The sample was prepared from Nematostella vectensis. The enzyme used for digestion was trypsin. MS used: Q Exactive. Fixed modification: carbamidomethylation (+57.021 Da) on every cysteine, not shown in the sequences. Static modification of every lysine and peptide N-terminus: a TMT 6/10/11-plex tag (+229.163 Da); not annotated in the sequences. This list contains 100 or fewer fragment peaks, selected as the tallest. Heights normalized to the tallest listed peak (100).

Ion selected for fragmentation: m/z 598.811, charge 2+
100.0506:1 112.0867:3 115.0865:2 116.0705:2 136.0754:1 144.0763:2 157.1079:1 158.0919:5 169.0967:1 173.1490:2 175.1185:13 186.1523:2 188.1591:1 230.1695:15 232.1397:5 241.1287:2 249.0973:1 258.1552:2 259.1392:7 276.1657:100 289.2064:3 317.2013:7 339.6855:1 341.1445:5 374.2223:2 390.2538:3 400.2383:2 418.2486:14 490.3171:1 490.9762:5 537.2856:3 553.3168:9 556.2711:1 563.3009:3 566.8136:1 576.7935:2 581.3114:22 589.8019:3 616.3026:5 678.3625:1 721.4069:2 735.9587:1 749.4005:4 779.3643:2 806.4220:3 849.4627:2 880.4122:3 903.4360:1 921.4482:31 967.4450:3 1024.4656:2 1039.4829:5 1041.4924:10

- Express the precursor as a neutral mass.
  1195.607 Da = 2 × (m/z − 1.00728).

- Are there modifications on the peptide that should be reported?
  No reportable modification.

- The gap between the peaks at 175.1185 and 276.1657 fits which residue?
  Taking the difference yields 101.0472, in agreement with threonine (T), residue mass 101.0477.

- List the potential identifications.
  #1 STYPAGDTR: secure, 99%

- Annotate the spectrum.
  - y2, 276.1657
- b7, 921.4482
- b3, 581.3114
- intact tag, 230.1695
- b2, 418.2486
- y1, 175.1185
- a3, 553.3168
- b1, 317.2013
- y2-NH3, 259.1392
- y1-NH3, 158.0919
- int PAGD, 341.1445
- y6, 616.3026
- b5, 749.4005
- a1, 289.2064
- b6, 806.4220
- b3-H2O, 563.3009
- immonium R-NH3, 112.0867
- y8, 880.4122
- parent-H2O++, 589.8019
- a2, 390.2538
- y7, 779.3643
- y2-H2O, 258.1552
- a5, 721.4069
- b2-H2O, 400.2383
- b4, 678.3625
- immonium Y, 136.0754
- y1-H2O, 157.1079
- int PA, 169.0967
- b7-H2O, 903.4360

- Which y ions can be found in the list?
  y1, y2, y6, y7 and y8.